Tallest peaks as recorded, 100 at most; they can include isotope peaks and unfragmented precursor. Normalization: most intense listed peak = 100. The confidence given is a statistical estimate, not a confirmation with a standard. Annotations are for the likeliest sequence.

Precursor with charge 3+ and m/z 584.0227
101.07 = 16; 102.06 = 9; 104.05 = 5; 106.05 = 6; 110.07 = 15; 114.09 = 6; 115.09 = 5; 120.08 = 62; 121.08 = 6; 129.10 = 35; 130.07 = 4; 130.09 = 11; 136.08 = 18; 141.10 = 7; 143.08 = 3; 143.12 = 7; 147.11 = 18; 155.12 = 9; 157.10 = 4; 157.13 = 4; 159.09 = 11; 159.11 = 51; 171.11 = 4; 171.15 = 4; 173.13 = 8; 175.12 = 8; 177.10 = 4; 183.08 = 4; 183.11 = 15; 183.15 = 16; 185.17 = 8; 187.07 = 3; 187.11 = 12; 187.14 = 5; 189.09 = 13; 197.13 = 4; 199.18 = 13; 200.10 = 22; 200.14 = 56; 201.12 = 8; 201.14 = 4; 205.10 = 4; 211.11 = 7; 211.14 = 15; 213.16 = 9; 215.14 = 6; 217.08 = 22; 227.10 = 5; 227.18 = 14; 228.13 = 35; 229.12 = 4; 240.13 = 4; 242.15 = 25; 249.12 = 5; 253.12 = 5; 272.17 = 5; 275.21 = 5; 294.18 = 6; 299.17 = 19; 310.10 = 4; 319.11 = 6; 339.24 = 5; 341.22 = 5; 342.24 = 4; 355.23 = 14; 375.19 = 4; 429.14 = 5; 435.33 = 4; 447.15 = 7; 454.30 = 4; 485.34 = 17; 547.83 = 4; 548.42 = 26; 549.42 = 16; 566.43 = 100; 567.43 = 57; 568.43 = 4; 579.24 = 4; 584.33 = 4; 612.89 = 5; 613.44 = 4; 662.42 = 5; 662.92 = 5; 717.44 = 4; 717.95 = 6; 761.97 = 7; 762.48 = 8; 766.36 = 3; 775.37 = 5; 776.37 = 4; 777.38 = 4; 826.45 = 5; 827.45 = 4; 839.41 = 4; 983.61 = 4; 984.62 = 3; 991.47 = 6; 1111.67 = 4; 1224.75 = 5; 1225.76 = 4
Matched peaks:
y(1)+ +K	147.11
y(2)+ +K	275.21
y(4)+ +PL	485.34
y(5)+ +K	613.44
y(9)+	1111.67
y(10)++ +L	612.89
y(11)++ +V	662.42
y(13)++ +AQ	761.97
b(2)+ +NL	228.13
b(3)+ +A	299.17
y(1)-H2O+	129.10
y(1)-NH3+	130.09
y(9)-NH3++	547.83
y(12)-H2O++	717.44
b(2)-NH3+	211.11
a(2)+	200.14
internal-LKP	339.24
internal-QVL	341.22
Imm-Q	101.07
Imm-E	102.06
a(2)+ M+1	201.14
y(11)++ M+1	662.92
y(12)-H2O++ M+1	717.95
y(13)++ M+1	762.48
First choice: NLAQVLQEQLKPLKK (prob. 99%)
Modifications: none
Formula: C79H140N22O22
Precursor error: -2.8 ppm
Explained intensity: 26%
Backbone bonds with an ion: 9 of 14
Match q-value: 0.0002
Observed mass: 1749.046 Da
Order taken from the database: N1-L2, Q7-L10, P12-L13

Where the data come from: Sample origin: Drosophila melanogaster. Cleaved with trypsin. Data were collected with HCD fragmentation on Q Exactive.